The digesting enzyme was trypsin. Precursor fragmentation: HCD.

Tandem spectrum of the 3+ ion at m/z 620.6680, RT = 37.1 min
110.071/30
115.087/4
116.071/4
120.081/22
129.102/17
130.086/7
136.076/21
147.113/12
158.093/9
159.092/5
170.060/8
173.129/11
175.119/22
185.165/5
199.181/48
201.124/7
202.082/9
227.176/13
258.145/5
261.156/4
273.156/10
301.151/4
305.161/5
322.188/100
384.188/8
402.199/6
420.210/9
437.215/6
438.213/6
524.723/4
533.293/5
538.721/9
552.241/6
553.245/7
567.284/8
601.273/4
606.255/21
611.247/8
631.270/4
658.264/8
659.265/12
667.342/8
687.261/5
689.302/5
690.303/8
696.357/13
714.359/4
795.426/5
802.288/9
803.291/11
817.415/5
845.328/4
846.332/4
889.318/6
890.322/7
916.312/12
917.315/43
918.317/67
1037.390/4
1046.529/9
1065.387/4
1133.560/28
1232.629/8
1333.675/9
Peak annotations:
y1 +K 147.11
y4 +GSE 420.21
y5 +I 533.29
y6 +Y 696.36
y7 +V 795.43
y10 +GGH 1046.53
y11 +S 1133.56
y11^2 567.28
y12 +V 1232.63
y13 +T 1333.68
y13^2 667.34
y17^2 817.42
b2 +LL 227.18
y1-H2O 129.10
y1-NH3 130.09
y2-H2O 258.15
y4-H2O 402.20
a2 199.18
internal SGG 202.08
internal SGGV 301.15
imm H 110.07
imm Y 136.08
Sequence: LLSGGVTVSGGHVYIGSEK
Est. probability: 0.99
Alternatives: n/a
Modified residues: none
Molecular formula: C82H134N22O27
Calculated monoisotopic mass: 1858.9789 Da
Share of listed intensity explained: 35%
Bond coverage: 10 of 18
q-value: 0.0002
Measured neutral mass: 1858.982 Da
Specificity: one end was not made by the enzyme